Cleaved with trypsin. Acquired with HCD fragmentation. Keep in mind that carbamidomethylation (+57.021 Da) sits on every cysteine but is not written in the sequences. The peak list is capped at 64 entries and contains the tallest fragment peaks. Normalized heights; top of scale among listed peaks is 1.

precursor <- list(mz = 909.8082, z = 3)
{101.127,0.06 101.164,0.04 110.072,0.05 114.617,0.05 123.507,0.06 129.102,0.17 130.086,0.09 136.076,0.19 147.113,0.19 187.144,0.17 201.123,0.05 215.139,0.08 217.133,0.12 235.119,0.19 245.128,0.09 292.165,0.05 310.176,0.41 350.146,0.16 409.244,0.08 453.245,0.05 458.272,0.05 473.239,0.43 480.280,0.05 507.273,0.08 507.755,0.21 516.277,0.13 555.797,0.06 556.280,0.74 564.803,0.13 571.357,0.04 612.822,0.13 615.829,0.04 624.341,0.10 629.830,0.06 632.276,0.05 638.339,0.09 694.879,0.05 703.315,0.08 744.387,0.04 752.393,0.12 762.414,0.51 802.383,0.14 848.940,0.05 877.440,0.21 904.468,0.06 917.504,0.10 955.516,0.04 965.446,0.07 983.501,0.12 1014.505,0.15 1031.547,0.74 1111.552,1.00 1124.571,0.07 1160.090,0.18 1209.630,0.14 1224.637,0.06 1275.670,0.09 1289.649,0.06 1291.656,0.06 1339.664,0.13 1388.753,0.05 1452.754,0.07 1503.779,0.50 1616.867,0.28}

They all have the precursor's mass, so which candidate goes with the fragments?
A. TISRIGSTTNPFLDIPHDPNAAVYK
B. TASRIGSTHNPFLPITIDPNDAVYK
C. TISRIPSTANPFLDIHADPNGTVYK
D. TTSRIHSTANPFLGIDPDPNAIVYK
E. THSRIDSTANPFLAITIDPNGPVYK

A

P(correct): 99%
Annotated peaks:
imm H	110.072
y1-H2O	129.102
y1-NH3	130.086
imm Y	136.076
y1	147.113
a2	187.144
internal IS	201.123
b2	215.139
internal PF-CO	217.133
internal PH	235.119
internal PF	245.128
y2-H2O	292.165
y2	310.176
internal PHD	350.146
y3	409.244
internal PNAAV	453.245
b4	458.272
internal PFLD	473.239
y4	480.280
b10-H2O 2+	507.273
y9 2+	507.755
b10 2+	516.277
b11-H2O 2+	555.797
y10 2+	556.280
b11 2+	564.803
b5	571.357
y11 2+	612.822
b12-NH3 2+	629.830
internal PHDPNA	632.276
b12 2+	638.339
b13 2+	694.879
b14 2+	752.393
y7	762.414
y15 2+	848.940
y8	877.440
b9	917.504
b18 2+	983.501
y9	1014.505
b10	1031.547
y10	1111.552
b21 2+	1124.571
b22 2+	1160.090
b23 2+	1209.630
y11	1224.637
b12	1275.670
y12	1339.664
b13	1388.753
y13	1452.754
b14	1503.779
b15	1616.867